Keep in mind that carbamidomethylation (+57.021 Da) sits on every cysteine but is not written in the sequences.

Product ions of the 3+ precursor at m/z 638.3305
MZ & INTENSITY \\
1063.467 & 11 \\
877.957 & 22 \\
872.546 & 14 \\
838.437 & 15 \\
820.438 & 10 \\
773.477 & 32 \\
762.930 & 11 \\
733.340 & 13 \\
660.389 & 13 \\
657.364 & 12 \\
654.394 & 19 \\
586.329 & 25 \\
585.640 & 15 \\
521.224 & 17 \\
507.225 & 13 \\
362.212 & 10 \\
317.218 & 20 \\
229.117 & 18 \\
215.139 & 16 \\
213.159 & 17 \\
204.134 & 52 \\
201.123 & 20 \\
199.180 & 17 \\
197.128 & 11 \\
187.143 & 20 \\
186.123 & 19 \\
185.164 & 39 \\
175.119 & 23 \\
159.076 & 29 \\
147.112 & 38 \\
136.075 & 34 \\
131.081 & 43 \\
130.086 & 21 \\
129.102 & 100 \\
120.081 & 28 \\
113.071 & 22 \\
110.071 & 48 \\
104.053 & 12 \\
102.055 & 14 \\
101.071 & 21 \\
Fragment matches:
147.11 → y1
204.13 → y2
317.22 → y3
660.39 → y6
773.48 → y7
872.55 → y8
762.93 → y13^2
820.44 → y14^2
877.96 → y15^2
585.64 → y15^3
159.08 → b2
521.22 → b9^2
129.10 → y1-H2O
130.09 → y1-NH3
186.12 → y2-H2O
733.34 → b13-H2O^2
131.08 → a2
185.16 → int VI-CO
187.14 → int TL-CO
197.13 → int TL-H2O
213.16 → int VI
215.14 → int TL
101.07 → imm Q
102.06 → imm E
104.05 → imm M
110.07 → imm H
Possible identities:
  GTN(deam)DMKQQHVIETLIGK (confident, 98%)
Theoretical neutral mass: 1911.9724 Da
Mass error: -1.4 ppm
Backbone bonds with an ion: 9 of 16
Source protein: T-complex protein 1 subunit epsilon (CCT5, P48643)
Protein positions: 497-513
Protein's organism: Homo sapiens

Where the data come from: Species: Homo sapiens. Sample conditions: material: ejaculated spermatozoa. Digested with trypsin. Fragmentation mode: HCD.